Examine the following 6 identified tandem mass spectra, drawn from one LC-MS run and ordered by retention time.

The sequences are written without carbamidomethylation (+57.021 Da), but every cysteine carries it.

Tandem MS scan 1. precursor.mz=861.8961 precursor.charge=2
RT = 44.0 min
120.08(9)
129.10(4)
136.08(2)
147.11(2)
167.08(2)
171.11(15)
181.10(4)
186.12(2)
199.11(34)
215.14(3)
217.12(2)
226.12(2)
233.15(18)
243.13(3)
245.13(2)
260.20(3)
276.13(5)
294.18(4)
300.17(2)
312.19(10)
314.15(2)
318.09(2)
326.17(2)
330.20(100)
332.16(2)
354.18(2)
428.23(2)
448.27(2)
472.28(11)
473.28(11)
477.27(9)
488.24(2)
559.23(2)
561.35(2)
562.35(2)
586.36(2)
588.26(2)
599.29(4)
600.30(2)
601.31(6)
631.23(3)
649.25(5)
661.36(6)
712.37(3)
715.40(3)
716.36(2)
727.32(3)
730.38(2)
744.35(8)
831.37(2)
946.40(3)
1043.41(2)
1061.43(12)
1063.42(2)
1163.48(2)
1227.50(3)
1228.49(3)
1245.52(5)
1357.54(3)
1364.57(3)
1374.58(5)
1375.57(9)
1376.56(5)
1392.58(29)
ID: GKNQCGVSDDPSFPTL selected as M+1 [99%]
Matched intensity: 74%
Bond coverage: 11 of 15
Explained peaks:
- 330.20: y3
- 199.11: internal-PT
- 1392.58: b13
- 233.15: y2
- 171.11: internal-PT-CO
- 1061.43: b10
- 312.19: y3-H2O
- 477.27: y4
- 1375.57: b13-NH3
- 120.08: immonium F
- 744.35: b7
- 661.36: y6
- 1245.52: b12
- 1374.58: b13-H2O
- 181.10: internal-PT-H2O
- 727.32: b7-NH3
- 215.14: y2-H2O
- 946.40: b9
- 1227.50: b12-H2O
- 1228.49: b12-NH3
- 186.12: b2
- 1043.41: b10-H2O
- 300.17: b3
- 318.09: internal-SDD
- 428.23: b4
- 314.15: internal-PSF-H2O
- 588.26: b5
- 245.13: internal-FP
- 332.16: internal-PSF
- 831.37: b8

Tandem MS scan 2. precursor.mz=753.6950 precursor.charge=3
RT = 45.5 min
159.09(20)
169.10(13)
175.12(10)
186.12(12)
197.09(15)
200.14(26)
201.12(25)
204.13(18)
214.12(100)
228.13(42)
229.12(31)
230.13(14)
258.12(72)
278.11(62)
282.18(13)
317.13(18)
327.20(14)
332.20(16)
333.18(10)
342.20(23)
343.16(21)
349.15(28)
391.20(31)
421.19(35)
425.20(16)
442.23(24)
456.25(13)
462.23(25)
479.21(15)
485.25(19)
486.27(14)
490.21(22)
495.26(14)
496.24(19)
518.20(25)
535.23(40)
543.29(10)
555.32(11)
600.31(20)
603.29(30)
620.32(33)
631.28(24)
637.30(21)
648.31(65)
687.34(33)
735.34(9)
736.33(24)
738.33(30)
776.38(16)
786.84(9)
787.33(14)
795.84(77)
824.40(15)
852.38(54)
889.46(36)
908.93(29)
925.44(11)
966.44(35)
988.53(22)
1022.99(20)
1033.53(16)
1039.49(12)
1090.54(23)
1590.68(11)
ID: VNLDLIDSDSFNTHSGGPGQGK selected as M+1 [99%]
Matched intensity: 43%
Bond coverage: 15 of 21
Explained peaks:
- 214.12: b2
- 795.84: y16++
- 852.38: y17++
- 966.44: y19++
- 687.34: y8
- 738.33: y15++
- 908.93: y18++
- 349.15: internal-SFN
- 442.23: b4
- 342.20: internal-LDL
- 637.30: y13++
- 343.16: internal-NLD
- 1022.99: y20++
- 600.31: y7
- 204.13: y2
- 425.20: b4-NH3
- 197.09: b2-NH3
- 824.40: y9
- 486.27: y5
- 327.20: b3
- 787.33: y16-NH3++
- 456.25: internal-NLDL
- 1039.49: y11
- 186.12: a2
- 925.44: y10
- 1590.68: y16
- 543.29: y6
- 786.84: y16-H2O++

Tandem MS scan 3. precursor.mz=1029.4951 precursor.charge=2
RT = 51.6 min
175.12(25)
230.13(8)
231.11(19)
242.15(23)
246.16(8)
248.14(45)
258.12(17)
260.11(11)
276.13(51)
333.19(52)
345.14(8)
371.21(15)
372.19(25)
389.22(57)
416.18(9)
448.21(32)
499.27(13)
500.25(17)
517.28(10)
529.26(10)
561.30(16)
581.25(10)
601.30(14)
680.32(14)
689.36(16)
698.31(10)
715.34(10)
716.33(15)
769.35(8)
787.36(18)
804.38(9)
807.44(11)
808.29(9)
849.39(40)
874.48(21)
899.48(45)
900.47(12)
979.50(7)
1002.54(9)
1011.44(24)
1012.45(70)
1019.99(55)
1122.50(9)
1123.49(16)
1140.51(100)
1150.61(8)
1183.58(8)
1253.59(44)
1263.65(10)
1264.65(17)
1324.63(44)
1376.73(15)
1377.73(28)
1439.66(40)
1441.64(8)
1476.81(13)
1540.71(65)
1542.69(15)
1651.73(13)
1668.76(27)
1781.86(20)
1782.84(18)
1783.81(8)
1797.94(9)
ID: QFLQTDAIQYCQIDSAR selected as M+1 [99%]
Matched intensity: 72%
Bond coverage: 15 of 16
Explained peaks:
- 1140.51: y9
- 1012.45: y8
- 1540.71: y13
- 389.22: b3
- 1019.99: precursor-H2O++
- 333.19: y3
- 276.13: b2
- 248.14: a2
- 1253.59: y10
- 1324.63: y11
- 849.39: y7
- 1439.66: y12
- 448.21: y4
- 1668.76: y14
- 175.12: y1
- 372.19: b3-NH3
- 242.15: internal-LQ
- 787.36: b7-NH3
- 258.12: b2-H2O
- 500.25: b4-NH3
- 561.30: y5
- 689.36: y6
- 1123.49: y9-NH3
- 716.33: b6-NH3
- 371.21: b3-H2O
- 601.30: b5-NH3
- 1651.73: y14-NH3
- 499.27: b4-H2O
- 715.34: b6-H2O
- 517.28: b4
- 416.18: internal-QTDA
- 1122.50: y9-H2O
- 804.38: b7
- 345.14: internal-QTD
- 246.16: y2

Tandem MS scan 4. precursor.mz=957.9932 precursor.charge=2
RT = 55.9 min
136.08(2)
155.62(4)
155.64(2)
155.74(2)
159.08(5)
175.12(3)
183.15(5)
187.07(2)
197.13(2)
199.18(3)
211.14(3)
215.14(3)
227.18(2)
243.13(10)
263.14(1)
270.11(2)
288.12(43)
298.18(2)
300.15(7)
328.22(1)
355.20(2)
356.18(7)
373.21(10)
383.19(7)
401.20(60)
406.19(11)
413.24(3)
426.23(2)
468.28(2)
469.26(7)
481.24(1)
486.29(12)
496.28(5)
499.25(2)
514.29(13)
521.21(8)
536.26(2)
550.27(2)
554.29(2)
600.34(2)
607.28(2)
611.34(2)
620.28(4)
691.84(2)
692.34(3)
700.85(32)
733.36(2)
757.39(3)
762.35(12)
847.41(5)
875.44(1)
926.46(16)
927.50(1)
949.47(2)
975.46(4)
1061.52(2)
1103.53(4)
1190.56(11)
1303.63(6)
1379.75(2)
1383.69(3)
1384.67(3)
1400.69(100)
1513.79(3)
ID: TGELIPLSQQNLVDCAR selected as M+1 [99%]
Matched intensity: 82%
Bond coverage: 14 of 16
Explained peaks:
- 1400.69: y12
- 401.20: b4
- 288.12: b3
- 700.85: y12++
- 514.29: b5
- 486.29: a5
- 406.19: y3
- 1190.56: y10
- 243.13: internal-EL
- 373.21: a4
- 521.21: y4
- 300.15: internal-GEL
- 383.19: b4-H2O
- 1303.63: y11
- 496.28: b5-H2O
- 159.08: b2
- 183.15: internal-IP-CO
- 847.41: y7
- 975.46: y8
- 620.28: y5
- 1103.53: y9
- 215.14: internal-EL-CO
- 757.39: y13++
- 1513.79: y13
- 692.34: y12-NH3++
- 175.12: y1
- 211.14: internal-IP
- 413.24: internal-GELI
- 199.18: internal-LI-CO
- 270.11: b3-H2O
- 733.36: y6
- 691.84: y12-H2O++
- 554.29: internal-PLSQQ
- 227.18: internal-LI
- 426.23: internal-PLSQ
- 611.34: b6
- 298.18: internal-PLS
- 187.07: internal-GE

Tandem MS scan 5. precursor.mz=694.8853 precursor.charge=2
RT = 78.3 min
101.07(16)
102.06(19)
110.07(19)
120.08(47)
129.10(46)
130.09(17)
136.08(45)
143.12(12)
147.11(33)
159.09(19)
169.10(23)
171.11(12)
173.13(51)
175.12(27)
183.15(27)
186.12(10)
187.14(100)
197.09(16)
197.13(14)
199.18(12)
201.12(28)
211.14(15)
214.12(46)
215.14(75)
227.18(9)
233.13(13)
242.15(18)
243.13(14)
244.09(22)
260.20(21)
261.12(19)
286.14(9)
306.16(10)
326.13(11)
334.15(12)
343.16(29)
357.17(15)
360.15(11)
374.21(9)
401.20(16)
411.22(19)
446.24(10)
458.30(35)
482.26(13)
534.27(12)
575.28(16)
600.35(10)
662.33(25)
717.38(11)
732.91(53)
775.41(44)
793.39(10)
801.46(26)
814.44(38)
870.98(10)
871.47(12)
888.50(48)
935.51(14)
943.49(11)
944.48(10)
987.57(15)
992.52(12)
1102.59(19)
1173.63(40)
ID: TLADVLIQEMVR selected as M+1 [99%]
Matched intensity: 34%
Bond coverage: 8 of 11
Explained peaks:
- 187.14: a2
- 215.14: b2
- 888.50: y7
- 775.41: y6
- 1173.63: y10
- 175.12: y1
- 662.33: y5
- 1102.59: y9
- 102.06: immonium E
- 101.07: immonium Q
- 401.20: b4
- 987.57: y8
- 197.13: b2-H2O
- 482.26: b5-H2O
- 871.47: y7-NH3
- 534.27: y4
- 286.14: internal-ADV

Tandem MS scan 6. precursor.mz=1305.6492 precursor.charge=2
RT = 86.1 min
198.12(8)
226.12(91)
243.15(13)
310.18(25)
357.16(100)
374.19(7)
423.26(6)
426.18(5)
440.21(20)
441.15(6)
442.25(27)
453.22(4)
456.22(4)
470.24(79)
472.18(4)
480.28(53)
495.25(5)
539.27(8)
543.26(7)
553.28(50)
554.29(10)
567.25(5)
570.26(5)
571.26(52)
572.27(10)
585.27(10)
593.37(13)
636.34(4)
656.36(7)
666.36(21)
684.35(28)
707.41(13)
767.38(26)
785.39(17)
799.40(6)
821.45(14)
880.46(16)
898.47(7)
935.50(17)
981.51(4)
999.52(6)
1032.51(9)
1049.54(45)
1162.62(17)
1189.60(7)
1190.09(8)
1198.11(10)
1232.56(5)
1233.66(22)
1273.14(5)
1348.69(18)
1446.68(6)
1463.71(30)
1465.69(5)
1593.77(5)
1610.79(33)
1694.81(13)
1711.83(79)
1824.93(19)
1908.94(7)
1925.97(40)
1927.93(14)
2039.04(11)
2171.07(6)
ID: DVPQMITITFDDAINNNNIGLYK selected as M+1 [99%]
Matched intensity: 79%
Bond coverage: 19 of 22
Explained peaks:
- 357.16: internal-PQM
- 226.12: internal-PQ
- 470.24: internal-PQMI
- 1711.83: y15
- 480.28: y4
- 571.26: b5
- 1049.54: y9
- 1925.97: y17
- 1610.79: y14
- 1463.71: y13
- 684.35: b6
- 767.38: b7-H2O
- 310.18: y2
- 1233.66: y11
- 440.21: b4
- 1824.93: y16
- 1348.69: y12
- 1162.62: y10
- 785.39: b7
- 935.50: y8
- 880.46: b8-H2O
- 821.45: y7
- 707.41: y6
- 1694.81: y15-NH3
- 593.37: y5
- 2039.04: y18
- 1198.11: y21++
- 1032.51: y9-NH3
- 198.12: internal-PQ-CO
- 1189.60: y21-NH3++
- 898.47: b8
- 1908.94: y17-NH3
- 543.26: a5
- 999.52: b9
- 423.26: y3
- 1446.68: y13-NH3
- 1593.77: y14-NH3
- 456.22: internal-INNN
- 981.51: b9-H2O

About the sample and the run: Taxonomy: Psylliodes chrysocephalus. Conditions of this sample: material: whole body, adult females (pool of 4). Peptides were produced with trypsin as the protease. Recorded with HCD fragmentation (instrument: Q Exactive).